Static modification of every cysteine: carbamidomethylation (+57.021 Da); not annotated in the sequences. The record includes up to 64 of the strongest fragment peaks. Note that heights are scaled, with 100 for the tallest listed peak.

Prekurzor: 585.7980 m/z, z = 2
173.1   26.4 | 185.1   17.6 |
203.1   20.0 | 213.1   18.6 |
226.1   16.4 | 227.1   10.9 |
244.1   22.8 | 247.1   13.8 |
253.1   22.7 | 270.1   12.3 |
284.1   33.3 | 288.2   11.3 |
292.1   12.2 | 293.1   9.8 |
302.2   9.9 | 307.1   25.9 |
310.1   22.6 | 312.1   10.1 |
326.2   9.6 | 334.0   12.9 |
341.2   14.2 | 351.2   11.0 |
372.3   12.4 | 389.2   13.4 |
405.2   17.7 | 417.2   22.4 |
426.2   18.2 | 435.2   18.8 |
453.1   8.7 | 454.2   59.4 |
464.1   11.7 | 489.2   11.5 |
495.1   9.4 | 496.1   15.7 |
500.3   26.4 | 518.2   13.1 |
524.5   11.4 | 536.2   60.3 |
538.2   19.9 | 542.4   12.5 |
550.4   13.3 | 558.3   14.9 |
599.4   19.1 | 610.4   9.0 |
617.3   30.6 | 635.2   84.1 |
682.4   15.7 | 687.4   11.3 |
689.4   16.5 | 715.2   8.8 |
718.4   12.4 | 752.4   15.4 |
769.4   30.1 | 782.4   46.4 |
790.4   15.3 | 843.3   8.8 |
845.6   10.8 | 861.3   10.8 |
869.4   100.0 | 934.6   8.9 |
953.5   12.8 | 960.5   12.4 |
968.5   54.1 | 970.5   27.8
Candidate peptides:
- TTVSFVTQCK, 99%
Elemental formula: C50H83N13O17S
Calculated mass: 1169.5751 Da
Mass error: +5.5 ppm
Explained intensity: 43%
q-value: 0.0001
From protein: Proteasome complex subunit Rpn13 ubiquitin receptor family protein (CGC20_0165, A0A3Q8IIY1)
Location: 66-75
Stretches of unproven order: C9-K10
Identified fragments: 185.1 b(2)-H2O, 203.1 b(2), 284.1 b(3)-H2O, 302.2 b(3), 307.1 y(2), 389.2 b(4), 417.2 y(3)-H2O, 435.2 y(3), 518.2 b(5)-H2O or y(4)-H2O, 536.2 y(4), 617.3 b(6)-H2O, 635.2 y(5), 718.4 b(7)-H2O, 782.4 y(6), 869.4 y(7), 968.5 y(8)

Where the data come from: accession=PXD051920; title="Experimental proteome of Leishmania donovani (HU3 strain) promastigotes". Taxon: Leishmania donovani. Experimental condition: strain: HU3; material: promastigote cells; time: mid-logarithmic growth phase; medium: RPMI with 10% fetal bovine serum and hemin. Peptides were generated by digestion with trypsin. Analysis was carried out on LTQ Orbitrap Velos. MS2 resolution: low (0.5 m/z tolerance).